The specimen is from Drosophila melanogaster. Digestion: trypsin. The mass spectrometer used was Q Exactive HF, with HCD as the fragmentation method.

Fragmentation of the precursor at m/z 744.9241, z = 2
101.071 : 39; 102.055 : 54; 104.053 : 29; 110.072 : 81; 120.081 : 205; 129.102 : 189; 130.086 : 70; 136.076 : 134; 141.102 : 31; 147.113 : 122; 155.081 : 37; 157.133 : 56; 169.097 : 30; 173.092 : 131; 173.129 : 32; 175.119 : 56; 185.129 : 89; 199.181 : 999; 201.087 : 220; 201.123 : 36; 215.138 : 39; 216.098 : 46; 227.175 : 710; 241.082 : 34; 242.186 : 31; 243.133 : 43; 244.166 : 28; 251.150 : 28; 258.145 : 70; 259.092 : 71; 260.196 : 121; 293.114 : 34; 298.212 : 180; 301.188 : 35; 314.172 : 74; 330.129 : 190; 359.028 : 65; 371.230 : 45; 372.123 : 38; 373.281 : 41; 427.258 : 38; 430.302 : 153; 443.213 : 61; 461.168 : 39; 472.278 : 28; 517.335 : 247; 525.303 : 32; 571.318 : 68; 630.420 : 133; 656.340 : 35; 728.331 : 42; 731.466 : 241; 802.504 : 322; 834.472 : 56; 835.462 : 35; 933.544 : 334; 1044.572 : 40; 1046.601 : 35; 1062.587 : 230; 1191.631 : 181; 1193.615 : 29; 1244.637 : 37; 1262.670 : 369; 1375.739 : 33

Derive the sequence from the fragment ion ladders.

Precursor m/z 744.9241 at 2+ works out to 1487.834 Da neutral mass.

Beginning at water plus a proton (19.018), read the y ions from the C-terminus:
y1 147.113: +128.095 = K
y2 260.196: +113.083 = L/I
y3 373.281: +113.085 = L/I
y4 430.302: +57.021 = G
y5 517.335: +87.033 = S
y6 630.420: +113.085 = L/I
y7 731.466: +101.046 = T
y8 802.504: +71.038 = A
y9 933.544: +131.040 = M
y10 1062.587: +129.043 = E
y11 1191.631: +129.044 = E
y12 1262.670: +71.039 = A
y13 1375.739: +113.069 = L/I
What is left from the last y ion to MH+: 113.10 = L/I

b fragments, read from the N-terminus, starting with one proton (1.007):
b2 227.175: +226.168 = tentatively L/I + L/I
b3 298.212: +71.037 = A
b4 427.258: +129.046 = E

The match is LLAEEMATLSGLLK (calculated mass 1487.827 Da). The masses do not tell L from I, so that choice is not read from the ladders.

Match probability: 99%
Peak labels:
* 147.11 = y1
* 260.20 = y2
* 373.28 = y3
* 430.30 = y4
* 517.34 = y5
* 630.42 = y6
* 731.47 = y7
* 802.50 = y8
* 933.54 = y9
* 1062.59 = y10
* 1191.63 = y11
* 1262.67 = y12
* 1375.74 = y13
* 227.18 = b2
* 298.21 = b3
* 427.26 = b4
* 129.10 = y1-H2O
* 130.09 = y1-NH3
* 242.19 = y2-H2O
* 1044.57 = y10-H2O
* 199.18 = a2
* 155.08 = AT-H2O internal
* 157.13 = LA-CO internal
* 173.09 = AT internal
* 173.13 = LS-CO internal
* 185.13 = LA internal
* 201.09 = AE internal
* 201.12 = LS internal
* 215.14 = TL internal
* 241.08 = EE-H2O internal
* 258.15 = LSG internal
* 259.09 = EE internal
* 314.17 = LAE internal
* 330.13 = AEE internal
* 371.23 = LSGL internal
* 443.21 = LAEE internal
* 461.17 = AEEM internal
* 102.06 = Imm-E
* 104.05 = Imm-M